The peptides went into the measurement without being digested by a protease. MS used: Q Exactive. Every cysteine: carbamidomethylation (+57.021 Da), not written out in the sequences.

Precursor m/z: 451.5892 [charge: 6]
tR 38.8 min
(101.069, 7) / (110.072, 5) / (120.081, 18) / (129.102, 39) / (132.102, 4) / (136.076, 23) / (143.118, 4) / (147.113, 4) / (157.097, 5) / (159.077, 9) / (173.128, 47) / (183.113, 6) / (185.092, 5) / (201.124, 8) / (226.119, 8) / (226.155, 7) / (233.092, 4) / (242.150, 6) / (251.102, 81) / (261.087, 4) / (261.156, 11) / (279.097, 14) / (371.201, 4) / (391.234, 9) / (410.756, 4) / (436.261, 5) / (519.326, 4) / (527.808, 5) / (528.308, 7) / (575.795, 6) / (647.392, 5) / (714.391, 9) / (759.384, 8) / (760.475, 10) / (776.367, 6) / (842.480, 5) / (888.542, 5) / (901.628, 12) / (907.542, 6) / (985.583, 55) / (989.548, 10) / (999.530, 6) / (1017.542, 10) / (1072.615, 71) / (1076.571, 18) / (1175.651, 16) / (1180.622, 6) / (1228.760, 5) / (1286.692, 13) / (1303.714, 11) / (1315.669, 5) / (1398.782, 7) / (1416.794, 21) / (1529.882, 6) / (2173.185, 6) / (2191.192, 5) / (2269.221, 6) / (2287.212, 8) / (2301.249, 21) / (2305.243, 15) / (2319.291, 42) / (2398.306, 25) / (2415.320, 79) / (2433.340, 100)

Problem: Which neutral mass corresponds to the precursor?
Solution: That works out to 2703.492 Da: (m/z − 1.00728) × 6.

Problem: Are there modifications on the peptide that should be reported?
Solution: The answer is no.

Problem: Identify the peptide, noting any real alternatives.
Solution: ASLNGYRLGDKILQVSFKTNKSHK
Reliability: 99%

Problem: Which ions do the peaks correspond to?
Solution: 147.113 = y1 | 371.201 = y3 | 714.391 = y6 | 842.480 = y7 | 989.548 = y8 | 1076.571 = y9 | 1175.651 = y10 | 1303.714 = y11 | 1416.794 = y12 | 1529.882 = y13 | 2319.291 = y20 | 2433.340 = y21 | 159.077 = b2 | 129.102 = y1-H2O | 1286.692 = y11-NH3 | 1398.782 = y12-H2O | 2301.249 = y20-H2O | 2415.320 = y21-H2O | 173.128 = int SL-CO | 183.113 = int SL-H2O | 201.124 = int SL | 242.150 = int LQ | 110.072 = H immonium | 120.081 = F immonium | 136.076 = Y immonium

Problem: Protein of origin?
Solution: ELAV-like protein 1 (ELAVL1, Q15717), residues 303 to 326.

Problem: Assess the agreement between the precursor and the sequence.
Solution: Calculated m/z 451.5876 implies an error of +3.5 ppm.